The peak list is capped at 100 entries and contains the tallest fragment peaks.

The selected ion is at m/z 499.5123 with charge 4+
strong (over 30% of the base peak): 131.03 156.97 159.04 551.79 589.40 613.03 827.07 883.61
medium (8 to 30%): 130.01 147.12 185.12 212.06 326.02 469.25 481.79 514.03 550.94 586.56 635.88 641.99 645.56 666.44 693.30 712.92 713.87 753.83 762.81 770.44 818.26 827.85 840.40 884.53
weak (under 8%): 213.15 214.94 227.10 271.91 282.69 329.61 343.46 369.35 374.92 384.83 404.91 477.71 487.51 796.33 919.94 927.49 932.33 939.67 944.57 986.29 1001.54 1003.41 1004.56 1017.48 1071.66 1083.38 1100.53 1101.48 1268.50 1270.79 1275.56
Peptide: ASALIDRPAPYFERSSSK, probability 99%
Modified residues: none; Calculated monoisotopic mass: 1994.0221 Da; Mass error: -1.0 ppm; Explained intensity: 62%; Cleavages seen: 14 of 17; Order not fixed by the main ion series: R14-S17
Assigned peaks: [(147.12, "y1"), (282.69, "y5++"), (693.30, "y6"), (840.40, "y7"), (1003.41, "y8"), (1100.53, "y9"), (550.94, "y9++"), (586.56, "y10++"), (1268.50, "y11"), (712.92, "y12++"), (770.44, "y13++"), (514.03, "y13+++"), (827.07, "y14++"), (551.79, "y14+++"), (883.61, "y15++"), (589.40, "y15+++"), (613.03, "y16+++"), (641.99, "y17+++"), (159.04, "b2"), (130.01, "y1-NH3"), (212.06, "b3-H2O"), (131.03, "a2"), (1004.56, "y8 iso1"), (1101.48, "y9 iso1")]

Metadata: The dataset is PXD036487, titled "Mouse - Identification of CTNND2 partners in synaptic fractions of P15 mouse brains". Organism of origin: Mus musculus. The study seeks binding partners of the synaptic protein CTNND2 (delta-catenin) in developing synapses. Synaptic membrane fractions from postnatal day 15 mouse brains were immunoprecipitated with an anti-CTNND2 antibody or control rabbit IgG, and the bound proteins were identified by LC-MS/MS. Sample details: strain: Swiss; material: brain synaptic membrane fraction; time: postnatal day 15. Peptides were generated by digestion with trypsin. The instrument was Orbitrap Fusion, and the fragmentation method was HCD. Expect fragment mass errors of up to 0.5 m/z.